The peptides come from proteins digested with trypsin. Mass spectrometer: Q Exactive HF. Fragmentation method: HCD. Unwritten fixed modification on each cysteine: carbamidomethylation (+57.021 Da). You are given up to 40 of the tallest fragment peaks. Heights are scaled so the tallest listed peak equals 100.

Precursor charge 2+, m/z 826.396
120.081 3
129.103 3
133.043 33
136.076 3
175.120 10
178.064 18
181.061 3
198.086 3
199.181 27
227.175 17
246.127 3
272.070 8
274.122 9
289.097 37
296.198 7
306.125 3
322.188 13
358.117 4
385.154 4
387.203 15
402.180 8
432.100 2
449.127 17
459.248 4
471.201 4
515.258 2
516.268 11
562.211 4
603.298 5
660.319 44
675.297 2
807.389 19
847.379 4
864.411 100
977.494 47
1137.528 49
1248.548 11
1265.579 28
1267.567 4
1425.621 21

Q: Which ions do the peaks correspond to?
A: 175.120: y1 +R; 322.188: y2 +F; 459.248: y3 +H; 516.268: y4 +G; 603.298: y5 +S; 660.319: y6 +G; 807.389: y7 +F; 864.411: y8 +G; 977.494: y9 +L; 1137.528: y10 +C; 1265.579: y11 +Q; 1425.621: y12 +C; 227.175: b2 +LL; 387.203: b3 +C; 515.258: b4 +Q; 675.297: b5 +C; 847.379: y8-NH3; 1248.548: y11-NH3; 199.181: a2; 246.127: int. LC-CO; 274.122: int. LC; 289.097: int. CQ; 402.180: int. LCQ; 449.127: int. CQC; 562.211: int. LCQC; 120.081: Imm-F; 133.043: Imm-C(cam)

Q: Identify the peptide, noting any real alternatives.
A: LLCQCLGFGSGHFR, probability 99%

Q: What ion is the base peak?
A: That's y8 at m/z 864.411, in other words the last 8 residues (GFGSGHFR), charge 1+.